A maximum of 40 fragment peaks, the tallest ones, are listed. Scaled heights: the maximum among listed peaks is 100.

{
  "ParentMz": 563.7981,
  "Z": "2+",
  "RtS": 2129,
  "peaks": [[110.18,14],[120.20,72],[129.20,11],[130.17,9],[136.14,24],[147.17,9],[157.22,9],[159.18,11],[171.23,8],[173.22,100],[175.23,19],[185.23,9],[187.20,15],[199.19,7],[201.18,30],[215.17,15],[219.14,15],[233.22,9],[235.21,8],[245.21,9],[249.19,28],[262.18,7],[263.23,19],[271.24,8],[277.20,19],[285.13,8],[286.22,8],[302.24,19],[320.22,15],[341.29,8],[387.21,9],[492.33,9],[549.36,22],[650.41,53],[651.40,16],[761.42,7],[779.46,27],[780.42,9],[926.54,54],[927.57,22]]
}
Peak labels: 175.23: y1 +R, 492.33: y4 +GFI, 549.36: y5 +G, 650.41: y6 +T, 779.46: y7 +E, 926.54: y8 +F, 201.18: b2 +SI, 157.22: y1-H2O, 271.24: y2-NH3, 761.42: y7-H2O, 173.22: a2, 320.22: a3, 120.20: imm F, 651.40: y6 isotope, 780.42: y7 isotope, 927.57: y8 isotope
Proposed sequence: SIFETGGFIR
Reliability: firm
Also possible: none
Mods: none | Formula: C52H79N13O15 | Bond coverage: 6 of 9 | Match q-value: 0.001 | Taxon: Apis mellifera | Neutral mass: 1125.582 Da | Order not fixed by the main ion series: S1-I2, G7-I9

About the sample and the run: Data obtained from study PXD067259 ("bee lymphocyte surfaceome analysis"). In terms of species, the sample is from Apis mellifera. The sample: material: hemocytes; extract: cell-surface tryptic shaving peptides. The digestion used trypsin. Spectra were recorded on Orbitrap Exploris 240 using HCD fragmentation. Fragment m/z values are accurate only to about 0.5.